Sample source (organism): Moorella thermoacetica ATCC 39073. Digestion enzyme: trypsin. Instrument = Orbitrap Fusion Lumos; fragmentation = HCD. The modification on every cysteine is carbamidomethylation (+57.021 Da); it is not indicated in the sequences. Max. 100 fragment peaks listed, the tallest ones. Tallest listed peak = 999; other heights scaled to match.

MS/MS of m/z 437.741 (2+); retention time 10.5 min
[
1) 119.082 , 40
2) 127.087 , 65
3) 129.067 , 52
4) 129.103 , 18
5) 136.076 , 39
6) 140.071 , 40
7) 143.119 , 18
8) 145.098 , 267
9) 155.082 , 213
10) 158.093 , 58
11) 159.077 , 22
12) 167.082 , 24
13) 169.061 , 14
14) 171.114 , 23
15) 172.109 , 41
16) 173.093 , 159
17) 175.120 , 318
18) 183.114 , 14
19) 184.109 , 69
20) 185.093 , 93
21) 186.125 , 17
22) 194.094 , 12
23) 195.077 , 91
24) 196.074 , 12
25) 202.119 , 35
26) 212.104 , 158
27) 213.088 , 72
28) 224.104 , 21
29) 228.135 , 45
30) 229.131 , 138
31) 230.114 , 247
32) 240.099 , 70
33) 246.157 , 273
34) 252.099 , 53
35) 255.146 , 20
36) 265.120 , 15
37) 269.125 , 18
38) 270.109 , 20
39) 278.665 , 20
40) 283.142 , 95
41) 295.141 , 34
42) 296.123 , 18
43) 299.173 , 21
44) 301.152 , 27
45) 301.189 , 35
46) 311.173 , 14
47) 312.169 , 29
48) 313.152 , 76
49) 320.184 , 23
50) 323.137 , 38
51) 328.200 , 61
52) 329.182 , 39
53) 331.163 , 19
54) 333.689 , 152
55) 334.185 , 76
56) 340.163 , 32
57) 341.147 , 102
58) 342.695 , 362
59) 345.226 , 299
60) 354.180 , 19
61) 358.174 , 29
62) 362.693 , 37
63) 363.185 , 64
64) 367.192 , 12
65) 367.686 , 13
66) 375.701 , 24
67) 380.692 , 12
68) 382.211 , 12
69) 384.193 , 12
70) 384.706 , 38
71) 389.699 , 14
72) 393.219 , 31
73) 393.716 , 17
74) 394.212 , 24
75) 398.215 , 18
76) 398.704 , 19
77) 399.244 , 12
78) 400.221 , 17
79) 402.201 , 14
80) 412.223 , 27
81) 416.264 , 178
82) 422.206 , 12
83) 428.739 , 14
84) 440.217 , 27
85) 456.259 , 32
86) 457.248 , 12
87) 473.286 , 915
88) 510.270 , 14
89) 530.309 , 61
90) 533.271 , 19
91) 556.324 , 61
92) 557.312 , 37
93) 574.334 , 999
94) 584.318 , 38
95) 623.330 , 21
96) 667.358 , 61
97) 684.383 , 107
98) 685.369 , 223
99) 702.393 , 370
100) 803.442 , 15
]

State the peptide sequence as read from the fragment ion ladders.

The precursor, m/z 437.741 with charge state 2+, has neutral mass 873.467 Da.

Reading from the C-terminal end, the y series starts at water plus a proton (19.018):
y1 175.120: +156.102 = R
y2 246.157: +71.037 = A
y3 345.226: +99.069 = V
y4 416.264: +71.038 = A
y5 473.286: +57.022 = G
y6 574.334: +101.048 = T
y7 702.393: +128.059 = Q
y8 803.442: +101.049 = T
Subtracting the last y ion from MH+: 71.03 = A

From a start of one proton (1.007), the b ions read from the N-terminal end:
b2 173.093: +172.086 = a gap consistent with A + T
b3 301.152: +128.059 = Q
b4 402.201: +101.049 = T

The peptide matched here is ATQTGAVAR; its mass is calculated as 873.467 Da.

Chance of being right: 99%
Identified fragments:
129.067 → int(GA)
143.119 → int(AV-CO)
145.098 → a2
155.082 → b2-H2O
158.093 → y1-NH3
159.077 → int(TG)
171.114 → int(AV)
173.093 → b2
175.120 → y1
202.119 → int(TQ-CO)
212.104 → int(TQ-H2O)
228.135 → int(GAV)
229.131 → y2-NH3
230.114 → int(TQ)
246.157 → y2
278.665 → y6-H2O^2+
283.142 → b3-H2O
299.173 → int(GAVA)
301.152 → b3
313.152 → int(TQT-H2O)
328.200 → y3-NH3
329.182 → int(TGAV)
331.163 → int(TQT)
342.695 → y7-H2O^2+
345.226 → y3
358.174 → int(QTGA)
384.193 → b4-H2O
393.219 → y8-H2O^2+
402.201 → b4
416.264 → y4
428.739 → prec-H2O^2+
456.259 → y5-NH3
473.286 → y5
556.324 → y6-H2O
557.312 → y6-NH3
574.334 → y6
684.383 → y7-H2O
685.369 → y7-NH3
702.393 → y7
803.442 → y8